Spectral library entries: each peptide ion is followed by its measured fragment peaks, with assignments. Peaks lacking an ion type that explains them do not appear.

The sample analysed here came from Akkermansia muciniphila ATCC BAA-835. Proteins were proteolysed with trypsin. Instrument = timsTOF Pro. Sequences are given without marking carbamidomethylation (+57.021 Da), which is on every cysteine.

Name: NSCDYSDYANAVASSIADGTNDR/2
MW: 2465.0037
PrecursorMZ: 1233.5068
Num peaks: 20
404.183 3 y3
562.255 6 y5
622.194 2 b5-H2O
640.194 2 b5
677.276 10 y6
709.220 2 b6-H2O
748.319 2 y7
842.248 7 b7
948.441 2 y9
987.301 1 b8-H2O
995.436 2 y19²⁺
1018.452 1 y10-NH3
1035.461 6 y10
1076.364 2 b9
1106.516 4 y11
1173.377 2 b10-NH3
1276.604 2 y13
1360.517 1 b12
1390.682 2 y14
2466.005 100 p
How sure: high

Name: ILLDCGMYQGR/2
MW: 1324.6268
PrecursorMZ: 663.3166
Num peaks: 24
232.140 4 y2
333.088 2 internal DCG
340.258 11 b3
343.168 2 y3-NH3
360.199 18 y3
389.146 6 internal LDC
427.666 2 y7-NH3²⁺
437.277 3 b4-H2O
446.171 2 internal LDCG
455.285 15 b4
502.230 5 internal LLDC
523.261 38 y4
615.310 3 b5
644.342 4 a6
654.303 11 y5
672.331 5 b6
711.321 55 y6
803.376 3 b7
854.333 3 y7-NH3
871.350 69 y7
969.342 7 y8-NH3
986.379 78 y8
1099.462 100 y9
1212.546 30 y10
How sure: high